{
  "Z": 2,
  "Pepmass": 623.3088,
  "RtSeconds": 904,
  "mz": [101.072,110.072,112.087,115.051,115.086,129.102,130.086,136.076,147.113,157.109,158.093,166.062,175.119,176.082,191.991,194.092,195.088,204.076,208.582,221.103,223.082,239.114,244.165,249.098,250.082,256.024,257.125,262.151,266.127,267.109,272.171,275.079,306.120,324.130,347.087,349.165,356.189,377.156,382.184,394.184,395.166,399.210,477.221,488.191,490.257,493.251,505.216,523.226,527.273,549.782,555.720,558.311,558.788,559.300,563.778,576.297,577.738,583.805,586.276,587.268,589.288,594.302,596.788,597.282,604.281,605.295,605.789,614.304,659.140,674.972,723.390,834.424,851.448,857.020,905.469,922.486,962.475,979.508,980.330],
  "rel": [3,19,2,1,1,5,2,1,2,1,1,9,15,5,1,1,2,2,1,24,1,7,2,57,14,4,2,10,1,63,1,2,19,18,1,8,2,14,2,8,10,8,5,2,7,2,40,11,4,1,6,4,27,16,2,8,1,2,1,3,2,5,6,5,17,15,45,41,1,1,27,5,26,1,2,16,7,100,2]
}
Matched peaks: 175.12 y1 +R | 262.15 y2 +S | 399.21 y3 +H | 527.27 y4 +Q | 723.39 y6 +VP | 851.45 y7 +Q | 922.49 y8 +A | 979.51 y9 +G | 490.26 y9^2 | 558.79 y10^2 +H | 267.11 b2 +EH | 324.13 b3 +G | 395.17 b4 +A | 523.23 b5 +Q | 157.11 y1-H2O | 158.09 y1-NH3 | 382.18 y3-NH3 | 834.42 y7-NH3 | 962.48 y9-NH3 | 549.78 y10-H2O^2 | 249.10 b2-H2O | 306.12 b3-H2O | 377.16 b4-H2O | 505.22 b5-H2O | 604.28 b6-H2O | 239.11 a2 | 614.30 p-H2O^2 | 195.09 internal HG | 257.13 internal GAQ | 266.13 internal QH | 394.18 internal HGAQ | 101.07 imm Q | 110.07 imm H | 112.09 imm R-NH3
Peptide call: EHGAQVPQHSR
Est. probability: 99%
PTMs: none
Molecular formula: C51H80N20O17
Precursor mass error: +1.6 ppm
From protein: Unconventional myosin-VIIb (MYO7B, Q6PIF6)
Species: Homo sapiens
Precursor neutral mass: 1244.603 Da

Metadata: The sample was prepared from Homo sapiens. The sample: material: colorectal tissue, microdissected cells (FFPE); clinical group: adenoma. The protein sample was treated with trypsin for digestion. Ions fragmented via HCD.